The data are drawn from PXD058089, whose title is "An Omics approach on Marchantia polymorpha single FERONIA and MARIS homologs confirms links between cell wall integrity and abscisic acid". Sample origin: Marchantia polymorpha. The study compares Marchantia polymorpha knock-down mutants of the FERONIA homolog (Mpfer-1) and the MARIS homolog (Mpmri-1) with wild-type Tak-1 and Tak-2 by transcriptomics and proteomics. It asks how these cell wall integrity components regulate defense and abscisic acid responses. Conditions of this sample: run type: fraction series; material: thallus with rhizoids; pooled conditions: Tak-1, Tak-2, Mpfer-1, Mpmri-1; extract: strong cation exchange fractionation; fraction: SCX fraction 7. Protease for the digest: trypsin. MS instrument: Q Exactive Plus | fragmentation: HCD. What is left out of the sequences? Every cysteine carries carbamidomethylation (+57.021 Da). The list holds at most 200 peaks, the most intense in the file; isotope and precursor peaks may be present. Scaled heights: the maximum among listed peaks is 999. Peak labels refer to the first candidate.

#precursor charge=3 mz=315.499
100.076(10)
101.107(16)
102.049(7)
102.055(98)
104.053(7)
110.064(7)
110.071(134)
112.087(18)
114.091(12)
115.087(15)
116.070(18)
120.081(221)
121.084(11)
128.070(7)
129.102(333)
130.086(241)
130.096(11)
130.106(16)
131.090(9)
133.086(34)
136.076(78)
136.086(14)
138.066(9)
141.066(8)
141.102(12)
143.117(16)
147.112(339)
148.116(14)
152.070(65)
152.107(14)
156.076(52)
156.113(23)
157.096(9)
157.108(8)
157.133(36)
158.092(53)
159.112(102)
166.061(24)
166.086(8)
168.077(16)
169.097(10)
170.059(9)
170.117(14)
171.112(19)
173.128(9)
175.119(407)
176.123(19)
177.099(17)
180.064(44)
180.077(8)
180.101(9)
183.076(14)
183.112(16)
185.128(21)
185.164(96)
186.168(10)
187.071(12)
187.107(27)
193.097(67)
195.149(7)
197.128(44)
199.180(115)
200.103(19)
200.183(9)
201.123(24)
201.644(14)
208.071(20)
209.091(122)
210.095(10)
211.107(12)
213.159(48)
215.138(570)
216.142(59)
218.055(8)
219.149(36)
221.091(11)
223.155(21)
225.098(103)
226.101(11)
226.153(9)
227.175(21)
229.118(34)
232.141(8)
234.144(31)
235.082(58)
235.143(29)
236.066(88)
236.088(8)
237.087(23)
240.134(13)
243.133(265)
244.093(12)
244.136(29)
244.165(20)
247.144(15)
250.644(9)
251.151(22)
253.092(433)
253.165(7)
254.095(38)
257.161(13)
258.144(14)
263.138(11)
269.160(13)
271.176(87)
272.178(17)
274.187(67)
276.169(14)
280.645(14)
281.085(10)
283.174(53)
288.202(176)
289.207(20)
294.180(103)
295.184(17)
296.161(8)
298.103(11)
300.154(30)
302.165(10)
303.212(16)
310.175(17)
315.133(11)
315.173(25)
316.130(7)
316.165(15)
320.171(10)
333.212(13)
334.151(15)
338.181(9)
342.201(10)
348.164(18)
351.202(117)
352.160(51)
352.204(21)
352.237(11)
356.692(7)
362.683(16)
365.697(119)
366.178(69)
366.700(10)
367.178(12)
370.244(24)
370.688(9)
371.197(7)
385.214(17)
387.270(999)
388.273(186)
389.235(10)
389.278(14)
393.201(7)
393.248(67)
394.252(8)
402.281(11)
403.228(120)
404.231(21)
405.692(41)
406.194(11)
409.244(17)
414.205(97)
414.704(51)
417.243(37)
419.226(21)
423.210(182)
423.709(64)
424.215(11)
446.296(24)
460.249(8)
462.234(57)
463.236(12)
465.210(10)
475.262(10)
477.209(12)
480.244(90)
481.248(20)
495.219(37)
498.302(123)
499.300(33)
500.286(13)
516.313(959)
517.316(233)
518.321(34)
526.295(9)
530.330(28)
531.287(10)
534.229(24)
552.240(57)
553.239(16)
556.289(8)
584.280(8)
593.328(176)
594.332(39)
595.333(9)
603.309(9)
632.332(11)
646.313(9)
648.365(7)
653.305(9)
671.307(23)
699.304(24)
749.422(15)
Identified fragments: y1 147.11; y1-H2O 129.10; y1-NH3 130.09; Imm-F 120.08; y7++ 423.21; y5 593.33; Imm-H 110.07; y6++ 365.70; y3 351.20; y2 294.18; Imm-E 102.06; y7-H2O++ 414.21; y4 480.24; internal DHI 366.18; y7++ isotope 423.71; y4-H2O 462.23; y7-H2O++ isotope 414.70; b3 352.16; y5 isotope 594.33; internal DHIE 495.22; internal IEG 300.15; a2 187.11; y3 isotope 352.20; y4 isotope 481.25; y2 isotope 295.18; y1-H2O isotope 130.11; Imm-K 101.11; b3-H2O 334.15; y2-H2O 276.17; y1 isotope 148.12; y4-H2O isotope 463.24; internal DHI isotope 367.18; Imm-F isotope 121.08; y7++ 2nd isotope 424.22; y1-NH3 isotope 131.09; y5 2nd isotope 595.33; y6-H2O++ 356.69
Possible identities: {"VDHIEGFK": "almost certain"}
Elemental formula: C43H65N11O13
Calculated mass: 943.4763 Da
Intensity explained: 26%
Bond coverage: 7 of 7
Precursor neutral mass: 943.475 Da
Order not shown by the fragments: none